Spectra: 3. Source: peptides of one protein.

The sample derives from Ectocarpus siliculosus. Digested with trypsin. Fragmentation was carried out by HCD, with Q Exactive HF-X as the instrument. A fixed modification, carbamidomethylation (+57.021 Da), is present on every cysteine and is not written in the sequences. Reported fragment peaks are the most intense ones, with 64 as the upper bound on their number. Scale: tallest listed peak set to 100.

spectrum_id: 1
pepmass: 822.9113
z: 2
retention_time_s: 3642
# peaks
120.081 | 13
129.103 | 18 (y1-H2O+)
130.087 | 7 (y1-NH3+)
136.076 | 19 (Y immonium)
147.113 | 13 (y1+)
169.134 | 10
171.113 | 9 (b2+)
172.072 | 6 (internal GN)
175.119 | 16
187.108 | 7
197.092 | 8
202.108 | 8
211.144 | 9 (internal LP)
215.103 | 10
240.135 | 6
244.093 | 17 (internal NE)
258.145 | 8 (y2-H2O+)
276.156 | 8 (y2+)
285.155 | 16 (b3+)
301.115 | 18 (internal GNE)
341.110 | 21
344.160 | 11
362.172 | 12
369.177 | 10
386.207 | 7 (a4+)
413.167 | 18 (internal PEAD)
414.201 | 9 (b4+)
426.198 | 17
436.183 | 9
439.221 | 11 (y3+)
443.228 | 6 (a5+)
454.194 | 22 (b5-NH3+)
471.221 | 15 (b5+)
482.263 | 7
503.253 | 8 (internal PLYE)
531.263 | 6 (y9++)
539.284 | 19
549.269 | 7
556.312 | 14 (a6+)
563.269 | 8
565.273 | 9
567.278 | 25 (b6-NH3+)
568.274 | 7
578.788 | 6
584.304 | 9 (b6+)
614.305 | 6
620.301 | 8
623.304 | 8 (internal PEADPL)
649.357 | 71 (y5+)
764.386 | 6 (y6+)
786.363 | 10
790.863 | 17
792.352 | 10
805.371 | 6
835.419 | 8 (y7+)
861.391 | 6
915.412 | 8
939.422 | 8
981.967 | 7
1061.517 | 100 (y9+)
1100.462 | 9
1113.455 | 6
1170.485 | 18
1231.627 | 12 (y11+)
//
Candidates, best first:
1) LGNEGLPEADPLYEK [99%]

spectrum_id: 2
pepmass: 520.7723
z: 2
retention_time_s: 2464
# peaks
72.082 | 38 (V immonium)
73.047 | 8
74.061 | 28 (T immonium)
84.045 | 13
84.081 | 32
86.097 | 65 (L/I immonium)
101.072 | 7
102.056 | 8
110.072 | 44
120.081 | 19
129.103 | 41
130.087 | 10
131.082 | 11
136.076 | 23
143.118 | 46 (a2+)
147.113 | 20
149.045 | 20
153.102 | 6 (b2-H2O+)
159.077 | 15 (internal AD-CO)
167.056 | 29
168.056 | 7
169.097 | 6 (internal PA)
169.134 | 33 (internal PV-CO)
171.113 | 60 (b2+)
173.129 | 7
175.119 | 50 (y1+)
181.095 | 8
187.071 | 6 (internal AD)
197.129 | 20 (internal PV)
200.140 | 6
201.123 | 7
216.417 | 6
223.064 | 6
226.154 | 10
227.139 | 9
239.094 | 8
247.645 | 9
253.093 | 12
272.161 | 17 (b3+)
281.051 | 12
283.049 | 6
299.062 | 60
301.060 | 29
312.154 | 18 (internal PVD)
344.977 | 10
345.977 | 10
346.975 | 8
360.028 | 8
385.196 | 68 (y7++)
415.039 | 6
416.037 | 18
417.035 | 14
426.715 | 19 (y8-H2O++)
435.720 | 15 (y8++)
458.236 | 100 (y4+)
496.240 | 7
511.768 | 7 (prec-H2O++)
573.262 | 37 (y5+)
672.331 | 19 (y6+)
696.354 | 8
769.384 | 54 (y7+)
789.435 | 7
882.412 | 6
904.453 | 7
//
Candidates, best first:
1) GLTPVDPADR [99%]

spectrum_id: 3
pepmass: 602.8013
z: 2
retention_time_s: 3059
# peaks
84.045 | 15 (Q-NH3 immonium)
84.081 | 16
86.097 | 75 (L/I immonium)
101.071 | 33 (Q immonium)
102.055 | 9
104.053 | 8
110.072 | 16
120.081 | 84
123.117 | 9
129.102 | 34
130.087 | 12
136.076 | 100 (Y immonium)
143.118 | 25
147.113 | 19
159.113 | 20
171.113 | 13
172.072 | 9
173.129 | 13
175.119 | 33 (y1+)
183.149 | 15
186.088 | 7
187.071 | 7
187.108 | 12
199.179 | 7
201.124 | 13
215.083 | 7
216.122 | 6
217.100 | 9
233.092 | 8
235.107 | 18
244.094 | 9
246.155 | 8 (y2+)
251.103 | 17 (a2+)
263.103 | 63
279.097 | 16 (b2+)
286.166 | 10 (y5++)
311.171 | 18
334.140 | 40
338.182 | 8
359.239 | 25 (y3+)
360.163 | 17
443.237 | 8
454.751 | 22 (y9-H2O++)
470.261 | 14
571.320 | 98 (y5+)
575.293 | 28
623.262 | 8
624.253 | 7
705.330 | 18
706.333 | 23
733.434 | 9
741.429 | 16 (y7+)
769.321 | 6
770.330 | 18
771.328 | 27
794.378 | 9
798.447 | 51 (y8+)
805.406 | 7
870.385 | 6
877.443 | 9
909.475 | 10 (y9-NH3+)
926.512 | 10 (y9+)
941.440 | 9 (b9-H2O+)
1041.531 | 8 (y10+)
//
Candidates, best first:
1) YDQGGIPDIAR [99%]

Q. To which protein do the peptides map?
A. Uncharacterized protein (Esi_0176_0037, D8LGR6).

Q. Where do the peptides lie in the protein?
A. GLTPVDPADR (95-104), LGNEGLPEADPLYEK (179-193), YDQGGIPDIAR (361-371).

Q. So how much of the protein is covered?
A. 36 of its 376 residues (10%).